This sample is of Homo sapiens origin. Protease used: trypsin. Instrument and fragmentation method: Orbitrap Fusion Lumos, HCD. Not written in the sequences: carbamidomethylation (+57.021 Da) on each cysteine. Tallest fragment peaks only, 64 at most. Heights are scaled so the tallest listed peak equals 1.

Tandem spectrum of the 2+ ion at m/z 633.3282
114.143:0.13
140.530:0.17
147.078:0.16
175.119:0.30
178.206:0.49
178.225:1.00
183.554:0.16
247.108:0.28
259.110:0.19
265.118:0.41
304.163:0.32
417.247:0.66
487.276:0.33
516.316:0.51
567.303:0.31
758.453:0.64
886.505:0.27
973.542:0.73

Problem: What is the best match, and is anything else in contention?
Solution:
  EYSQK(+114.04)VLER (secure, 99%)

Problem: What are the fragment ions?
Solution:
  175.12 y1
  304.16 y2
  417.25 y3
  516.32 y4
  758.45 y5
  886.51 y6
  973.54 y7
  487.28 y7++
  265.12 a2

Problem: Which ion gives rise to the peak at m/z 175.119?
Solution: At m/z 175.119 the ion is y1, which denotes the last residue (R), charge 1+.

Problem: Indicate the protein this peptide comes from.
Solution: Tetratricopeptide repeat protein 9C (TTC9C, Q8N5M4), residues 95 to 103.

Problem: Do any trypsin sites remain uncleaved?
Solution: None were missed.

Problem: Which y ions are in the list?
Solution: y1, y2, y3, y4, y5, y6 and y7.